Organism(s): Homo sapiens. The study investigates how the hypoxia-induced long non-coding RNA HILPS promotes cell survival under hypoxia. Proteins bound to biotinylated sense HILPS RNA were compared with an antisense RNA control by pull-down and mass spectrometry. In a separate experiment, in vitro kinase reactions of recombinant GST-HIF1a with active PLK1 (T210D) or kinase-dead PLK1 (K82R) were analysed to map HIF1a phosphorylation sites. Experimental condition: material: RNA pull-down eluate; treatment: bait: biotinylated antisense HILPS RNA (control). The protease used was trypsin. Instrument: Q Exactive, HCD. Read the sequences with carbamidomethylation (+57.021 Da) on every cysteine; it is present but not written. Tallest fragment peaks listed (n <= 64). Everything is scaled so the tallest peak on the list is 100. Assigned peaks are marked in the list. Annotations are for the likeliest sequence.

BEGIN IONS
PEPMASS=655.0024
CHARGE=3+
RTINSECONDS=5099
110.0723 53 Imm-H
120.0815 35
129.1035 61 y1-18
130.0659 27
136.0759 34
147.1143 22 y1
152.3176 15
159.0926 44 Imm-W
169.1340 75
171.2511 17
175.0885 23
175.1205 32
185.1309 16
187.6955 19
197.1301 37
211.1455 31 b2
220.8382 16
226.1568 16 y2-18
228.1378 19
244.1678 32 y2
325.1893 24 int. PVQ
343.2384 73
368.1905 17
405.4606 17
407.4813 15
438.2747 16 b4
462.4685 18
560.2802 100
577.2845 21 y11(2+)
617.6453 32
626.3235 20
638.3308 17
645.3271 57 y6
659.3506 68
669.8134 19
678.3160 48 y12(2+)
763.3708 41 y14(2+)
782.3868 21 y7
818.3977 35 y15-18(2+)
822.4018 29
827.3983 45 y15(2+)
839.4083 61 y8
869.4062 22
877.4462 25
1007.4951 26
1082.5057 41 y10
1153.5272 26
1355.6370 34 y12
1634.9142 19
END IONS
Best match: IPVQAVW[Oxidation]AGWGHASENPK - 75%